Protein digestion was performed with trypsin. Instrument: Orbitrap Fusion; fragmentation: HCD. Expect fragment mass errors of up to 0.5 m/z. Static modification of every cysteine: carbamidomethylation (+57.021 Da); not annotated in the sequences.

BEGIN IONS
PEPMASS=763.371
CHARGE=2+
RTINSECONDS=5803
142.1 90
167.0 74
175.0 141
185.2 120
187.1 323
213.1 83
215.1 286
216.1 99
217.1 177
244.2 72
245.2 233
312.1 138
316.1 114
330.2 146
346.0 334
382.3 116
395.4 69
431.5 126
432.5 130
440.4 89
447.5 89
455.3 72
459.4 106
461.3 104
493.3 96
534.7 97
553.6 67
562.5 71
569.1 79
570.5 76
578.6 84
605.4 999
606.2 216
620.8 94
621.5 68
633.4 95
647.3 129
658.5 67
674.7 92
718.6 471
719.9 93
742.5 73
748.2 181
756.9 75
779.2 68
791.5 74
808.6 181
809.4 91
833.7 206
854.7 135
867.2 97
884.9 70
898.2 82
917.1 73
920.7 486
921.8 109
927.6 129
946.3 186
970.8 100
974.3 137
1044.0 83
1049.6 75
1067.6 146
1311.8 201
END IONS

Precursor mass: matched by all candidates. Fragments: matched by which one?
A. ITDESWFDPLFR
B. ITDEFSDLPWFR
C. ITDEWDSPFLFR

B - ITDEFSDLPWFR.

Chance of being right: 99%
Peak assignments: 175.0 = y1, 187.1 = a2, 215.1 = b2, 312.1 = b3-H2O, 330.2 = b3, 459.4 = b4, 605.4 = y4, 718.6 = y5, 808.6 = b7, 833.7 = y6, 920.7 = y7, 921.8 = y7 iso1, 1049.6 = y8-H2O, 1067.6 = y8, 1311.8 = y10